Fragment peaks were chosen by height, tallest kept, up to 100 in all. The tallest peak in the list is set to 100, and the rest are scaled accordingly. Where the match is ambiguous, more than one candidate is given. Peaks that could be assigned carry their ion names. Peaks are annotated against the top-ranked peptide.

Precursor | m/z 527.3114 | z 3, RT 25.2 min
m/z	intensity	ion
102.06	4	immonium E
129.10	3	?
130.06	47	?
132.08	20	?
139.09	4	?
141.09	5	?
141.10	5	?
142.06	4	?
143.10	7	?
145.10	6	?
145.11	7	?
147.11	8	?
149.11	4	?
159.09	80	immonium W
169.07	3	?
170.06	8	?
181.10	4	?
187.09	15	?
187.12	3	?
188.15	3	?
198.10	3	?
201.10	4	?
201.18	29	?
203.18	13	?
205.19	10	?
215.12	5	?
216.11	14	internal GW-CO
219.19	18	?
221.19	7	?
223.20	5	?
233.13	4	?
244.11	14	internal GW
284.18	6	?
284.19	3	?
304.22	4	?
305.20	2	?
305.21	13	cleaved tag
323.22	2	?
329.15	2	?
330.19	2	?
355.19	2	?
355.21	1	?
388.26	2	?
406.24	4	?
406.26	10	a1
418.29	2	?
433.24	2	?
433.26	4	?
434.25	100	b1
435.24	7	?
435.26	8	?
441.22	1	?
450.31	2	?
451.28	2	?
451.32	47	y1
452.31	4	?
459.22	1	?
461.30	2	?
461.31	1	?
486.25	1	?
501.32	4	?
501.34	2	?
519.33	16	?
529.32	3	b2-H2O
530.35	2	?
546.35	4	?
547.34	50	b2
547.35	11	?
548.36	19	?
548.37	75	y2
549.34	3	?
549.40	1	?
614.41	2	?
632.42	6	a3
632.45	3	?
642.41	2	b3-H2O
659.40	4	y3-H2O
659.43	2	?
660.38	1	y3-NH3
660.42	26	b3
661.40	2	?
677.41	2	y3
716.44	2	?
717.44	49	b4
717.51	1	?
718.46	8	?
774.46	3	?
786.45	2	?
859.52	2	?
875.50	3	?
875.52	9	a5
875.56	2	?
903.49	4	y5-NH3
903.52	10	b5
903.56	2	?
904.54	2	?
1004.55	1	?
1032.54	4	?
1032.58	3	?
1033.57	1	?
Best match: (itraq8)-ELLGWEPK(itraq8), probability 99%
Mods: an iTRAQ 8-plex tag on the N-terminus and an iTRAQ 8-plex tag on K8; Elemental formula: C60[13C]14H118N16[15N]2O19; Monoisotopic mass: 1578.9231 Da; Error: -6.8 ppm; Precursor neutral mass: 1578.912 Da

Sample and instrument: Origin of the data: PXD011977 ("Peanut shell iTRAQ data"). The sample analysed here came from Arachis hypogaea. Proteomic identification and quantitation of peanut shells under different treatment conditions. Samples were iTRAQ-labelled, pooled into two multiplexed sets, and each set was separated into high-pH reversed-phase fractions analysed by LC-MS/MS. Recorded for this sample: run type: fraction series; material: shell; extract: high-pH reversed-phase peptide fraction; itraq channels: mixed treatment conditions. Digestion enzyme: trypsin. The data come from TripleTOF 5600.